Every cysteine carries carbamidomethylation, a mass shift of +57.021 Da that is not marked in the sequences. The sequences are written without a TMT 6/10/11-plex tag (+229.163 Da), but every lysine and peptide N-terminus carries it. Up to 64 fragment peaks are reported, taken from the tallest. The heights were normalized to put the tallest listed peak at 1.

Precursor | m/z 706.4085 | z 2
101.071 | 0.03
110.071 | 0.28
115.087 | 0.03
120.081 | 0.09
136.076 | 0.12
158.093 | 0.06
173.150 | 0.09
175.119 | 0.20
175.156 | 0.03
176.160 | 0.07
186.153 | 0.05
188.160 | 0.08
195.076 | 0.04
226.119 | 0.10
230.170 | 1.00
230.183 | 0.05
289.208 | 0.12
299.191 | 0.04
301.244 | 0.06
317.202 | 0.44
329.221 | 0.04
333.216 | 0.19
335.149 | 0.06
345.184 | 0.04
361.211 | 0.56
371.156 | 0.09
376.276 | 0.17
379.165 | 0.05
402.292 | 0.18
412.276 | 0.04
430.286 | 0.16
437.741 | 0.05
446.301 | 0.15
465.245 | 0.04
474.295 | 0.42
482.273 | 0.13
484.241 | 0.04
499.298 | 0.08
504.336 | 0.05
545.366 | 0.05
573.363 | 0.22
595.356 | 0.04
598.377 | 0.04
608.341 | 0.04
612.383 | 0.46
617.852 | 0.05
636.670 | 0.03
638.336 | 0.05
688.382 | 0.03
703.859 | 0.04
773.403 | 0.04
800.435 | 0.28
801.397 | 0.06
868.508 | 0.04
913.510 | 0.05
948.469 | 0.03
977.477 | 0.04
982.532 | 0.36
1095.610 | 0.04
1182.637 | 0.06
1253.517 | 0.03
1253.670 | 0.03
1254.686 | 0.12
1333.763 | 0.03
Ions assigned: 101.071 (Imm-Q), 158.093 (y1-NH3), 175.119 (y1), 230.170 (whole tag), 289.208 (a1), 317.202 (b1), 371.156 (internal PASD), 402.292 (a2), 412.276 (b2-H2O), 430.286 (b2), 482.273 (y4-NH3), 484.241 (internal PASDL), 499.298 (y4), 595.356 (y5-NH3), 598.377 (b4), 612.383 (y5), 800.435 (b6), 982.532 (y9), 1095.610 (y10)
Sequence: SIPASDLPQVR (almost certain)
Monoisotopic mass: 1410.8034 Da; Precursor error: -0.7 ppm; Share of listed intensity explained: 49%; Bond coverage: 6 of 10; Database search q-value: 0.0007; Order taken from the database: P3-A4, S5-D6, P8-V10

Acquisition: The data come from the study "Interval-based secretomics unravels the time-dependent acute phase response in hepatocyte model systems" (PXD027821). Sample origin: Homo sapiens. Sample details: material: secretome (cell culture supernatant). The digesting enzyme was trypsin. Run on Q Exactive.